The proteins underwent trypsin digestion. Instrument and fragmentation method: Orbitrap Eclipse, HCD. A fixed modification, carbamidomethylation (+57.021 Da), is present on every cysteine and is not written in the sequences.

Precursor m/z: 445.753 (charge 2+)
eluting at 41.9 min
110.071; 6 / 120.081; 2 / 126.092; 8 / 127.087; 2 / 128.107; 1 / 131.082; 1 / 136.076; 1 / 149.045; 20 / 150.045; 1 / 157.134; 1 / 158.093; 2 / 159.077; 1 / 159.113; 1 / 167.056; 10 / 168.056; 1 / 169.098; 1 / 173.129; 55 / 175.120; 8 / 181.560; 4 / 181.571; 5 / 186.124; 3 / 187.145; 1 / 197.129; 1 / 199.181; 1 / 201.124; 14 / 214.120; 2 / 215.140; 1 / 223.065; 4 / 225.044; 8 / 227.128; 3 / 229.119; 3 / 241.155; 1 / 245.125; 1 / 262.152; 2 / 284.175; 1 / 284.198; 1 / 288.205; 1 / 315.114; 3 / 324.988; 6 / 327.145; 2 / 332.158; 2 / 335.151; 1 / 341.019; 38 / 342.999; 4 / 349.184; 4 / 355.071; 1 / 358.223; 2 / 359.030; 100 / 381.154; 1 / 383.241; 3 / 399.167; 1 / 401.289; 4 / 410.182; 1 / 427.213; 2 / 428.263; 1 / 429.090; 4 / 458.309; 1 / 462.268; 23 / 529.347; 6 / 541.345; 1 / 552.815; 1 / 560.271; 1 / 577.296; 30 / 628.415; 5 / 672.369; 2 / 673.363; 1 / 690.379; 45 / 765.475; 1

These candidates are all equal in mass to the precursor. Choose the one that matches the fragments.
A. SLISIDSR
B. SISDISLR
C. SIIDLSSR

C, sequence SIIDLSSR.

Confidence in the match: high, 99%
Peak annotations: 175.120 -> y1, 262.152 -> y2, 349.184 -> y3, 462.268 -> y4, 577.296 -> y5, 690.379 -> y6, 201.124 -> b2, 158.093 -> y1-NH3, 245.125 -> y2-NH3, 332.158 -> y3-NH3, 560.271 -> y5-NH3, 672.369 -> y6-H2O, 173.129 -> a2